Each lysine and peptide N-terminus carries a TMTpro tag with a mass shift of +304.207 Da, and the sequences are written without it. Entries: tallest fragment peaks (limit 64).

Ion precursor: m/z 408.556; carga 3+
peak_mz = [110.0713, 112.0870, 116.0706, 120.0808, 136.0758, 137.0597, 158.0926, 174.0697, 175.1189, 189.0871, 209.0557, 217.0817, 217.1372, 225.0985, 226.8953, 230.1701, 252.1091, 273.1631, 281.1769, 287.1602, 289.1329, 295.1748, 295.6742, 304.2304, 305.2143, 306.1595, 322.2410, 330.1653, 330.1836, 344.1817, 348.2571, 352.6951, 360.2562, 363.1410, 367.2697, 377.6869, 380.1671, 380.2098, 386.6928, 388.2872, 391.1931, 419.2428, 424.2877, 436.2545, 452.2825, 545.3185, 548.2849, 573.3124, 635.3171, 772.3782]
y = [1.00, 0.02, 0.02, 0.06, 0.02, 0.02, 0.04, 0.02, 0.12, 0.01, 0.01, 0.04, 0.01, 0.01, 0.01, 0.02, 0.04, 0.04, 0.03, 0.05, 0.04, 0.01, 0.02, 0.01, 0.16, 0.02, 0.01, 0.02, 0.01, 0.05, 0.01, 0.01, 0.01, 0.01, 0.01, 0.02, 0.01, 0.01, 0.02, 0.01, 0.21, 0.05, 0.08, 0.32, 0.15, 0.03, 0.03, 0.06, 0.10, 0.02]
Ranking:
#1 FHSQ(deam)LMR 99%
Modified residues: deamidation on Q4
Calculated mass: 1222.6453 Da
Matched intensity: 64%
Bonds covered: 6 of 6
Organism: Homo sapiens
Precursor neutral mass: 1222.646 Da
Order not shown by the fragments: none
Peak identities: 110.0713 = Imm-H, 305.2143 = tag ion, 452.2825 = b1, 175.1189 = y1, 635.3171 = y5, 424.2877 = a1, 120.0808 = Imm-F, 419.2428 = y3, 158.0926 = y1-17, 217.0817 = int SQ(deam), 289.1329 = y2-17, 548.2849 = y4, 772.3782 = y6, 306.1595 = y2, 377.6869 = y6-18^2, 330.1653 = int SQ(deam)L, 112.0870 = Imm-R-17, 386.6928 = y6^2, 295.1748 = b2^2, 225.0985 = int HS, 189.0871 = int SQ(deam)-28

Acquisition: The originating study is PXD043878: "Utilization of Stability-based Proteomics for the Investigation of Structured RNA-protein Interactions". The sample originates from Homo sapiens. Sample conditions: strain: LNCaP; material: nuclear lysate. Protease: trypsin. The instrument was Orbitrap Exploris 480, and the fragmentation method was HCD.